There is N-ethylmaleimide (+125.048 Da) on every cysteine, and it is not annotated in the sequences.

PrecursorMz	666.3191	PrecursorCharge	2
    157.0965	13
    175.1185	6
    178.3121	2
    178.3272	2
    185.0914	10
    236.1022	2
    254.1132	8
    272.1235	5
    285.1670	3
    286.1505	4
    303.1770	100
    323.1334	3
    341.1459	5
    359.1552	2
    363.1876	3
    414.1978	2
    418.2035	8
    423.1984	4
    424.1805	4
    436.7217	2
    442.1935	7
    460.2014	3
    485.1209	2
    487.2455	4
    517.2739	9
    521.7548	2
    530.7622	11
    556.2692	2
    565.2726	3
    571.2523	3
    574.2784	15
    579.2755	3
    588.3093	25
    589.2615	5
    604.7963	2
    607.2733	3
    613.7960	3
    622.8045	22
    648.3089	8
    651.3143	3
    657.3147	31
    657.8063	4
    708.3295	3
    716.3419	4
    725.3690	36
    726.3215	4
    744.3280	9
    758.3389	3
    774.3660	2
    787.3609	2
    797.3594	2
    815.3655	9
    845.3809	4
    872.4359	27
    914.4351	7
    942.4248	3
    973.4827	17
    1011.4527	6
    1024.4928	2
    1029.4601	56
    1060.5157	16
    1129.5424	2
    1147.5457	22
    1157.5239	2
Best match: SPSSTFHAVDQR [99%]
Modified residues: none
Calculated monoisotopic mass: 1330.6266 Da
Precursor error: -2.2 ppm
Intensity explained: 91%
Cleavages seen: 11 of 11
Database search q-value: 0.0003
Order not fixed by the main ion series: none
Fragment annotation:
    157.0965	13 a2
    175.1185	6 y1
    178.3121	2 unassigned
    178.3272	2 unassigned
    185.0914	10 b2
    236.1022	2 unassigned
    254.1132	8 b3-18
    272.1235	5 b3
    285.1670	3 y2-18
    286.1505	4 y2-17
    303.1770	100 y2
    323.1334	3 unassigned
    341.1459	5 b4-18
    359.1552	2 b4
    363.1876	3 y6(2+)
    414.1978	2 int(AVDQ)
    418.2035	8 y3
    423.1984	4 int(HAVD)
    424.1805	4 unassigned
    436.7217	2 y7(2+)
    442.1935	7 b5-18
    460.2014	3 b5
    485.1209	2 unassigned
    487.2455	4 y8(2+)
    517.2739	9 y4
    521.7548	2 y9-18(2+)
    530.7622	11 y9(2+)
    556.2692	2 unassigned
    565.2726	3 y10-18(2+)
    571.2523	3 unassigned
    574.2784	15 y10(2+)
    579.2755	3 a6
    588.3093	25 y5
    589.2615	5 b6-18
    604.7963	2 unassigned
    607.2733	3 b6
    613.7960	3 y11-18(2+)
    622.8045	22 y11(2+)
    648.3089	8 unassigned
    651.3143	3 unassigned
    657.3147	31 prec-18(2+)
    657.8063	4 prec-17(2+)
    708.3295	3 unassigned
    716.3419	4 unassigned
    725.3690	36 y6
    726.3215	4 b7-18
    744.3280	9 b7
    758.3389	3 unassigned
    774.3660	2 unassigned
    787.3609	2 unassigned
    797.3594	2 b8-18
    815.3655	9 b8
    845.3809	4 unassigned
    872.4359	27 y7
    914.4351	7 b9
    942.4248	3 unassigned
    973.4827	17 y8
    1011.4527	6 b10-18
    1024.4928	2 unassigned
    1029.4601	56 b10
    1060.5157	16 y9
    1129.5424	2 y10-18
    1147.5457	22 y10
    1157.5239	2 b11

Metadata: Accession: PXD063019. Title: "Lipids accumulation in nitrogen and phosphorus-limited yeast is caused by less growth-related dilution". The study's record names Yarrowia lipolytica and Rhodotorula toruloides. Sample conditions: strain: IFO0880; material: cells; method: label-free data-dependent acquisition, Orbitrap Fusion Lumos. Digestion was done with trypsin. Fragmentation: HCD.